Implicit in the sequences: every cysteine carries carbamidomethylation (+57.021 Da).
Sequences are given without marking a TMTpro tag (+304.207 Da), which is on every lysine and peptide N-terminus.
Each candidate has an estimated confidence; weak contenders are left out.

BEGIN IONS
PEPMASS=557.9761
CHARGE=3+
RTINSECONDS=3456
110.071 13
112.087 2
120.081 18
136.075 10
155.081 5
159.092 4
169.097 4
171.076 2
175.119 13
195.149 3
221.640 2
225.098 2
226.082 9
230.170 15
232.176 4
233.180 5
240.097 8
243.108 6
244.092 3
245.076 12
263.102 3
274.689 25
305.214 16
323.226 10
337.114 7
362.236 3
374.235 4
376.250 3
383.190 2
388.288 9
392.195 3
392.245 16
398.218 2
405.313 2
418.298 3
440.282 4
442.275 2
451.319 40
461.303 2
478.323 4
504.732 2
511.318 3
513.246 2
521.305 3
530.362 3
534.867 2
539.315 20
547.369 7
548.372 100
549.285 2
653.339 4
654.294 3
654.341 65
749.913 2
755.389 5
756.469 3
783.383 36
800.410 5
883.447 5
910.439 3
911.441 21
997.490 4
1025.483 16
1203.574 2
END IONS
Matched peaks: 451.319 y1 +K, 548.372 y2 +P, 274.689 y2 2+, 392.245 b1 +S, 539.315 b2 +F, 654.341 b3 +D, 783.383 b4 +E, 911.441 b5 +Q, 1025.483 b6 +N, 530.362 y2-H2O, 521.305 b2-H2O, 511.318 a2, 755.389 a4, 883.447 a5, 997.490 a6, 243.108 int. QN, 245.076 int. DE, 263.102 int. FD, 120.081 immonium F, 305.214 cleaved tag
Rank 1: SFDEQNVPK
ID confidence: 0.99
Calculated monoisotopic mass: 1670.9125 Da
Error: -3.6 ppm
Share of listed intensity explained: 67%
Bonds covered: 8 of 8
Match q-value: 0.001
Source protein: Supervillin (SVIL, O95425)
Residues whose order the peaks leave open: none

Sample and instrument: The analysed material came from Homo sapiens. Digestion: trypsin. Run on Orbitrap Exploris 480, fragmented with HCD.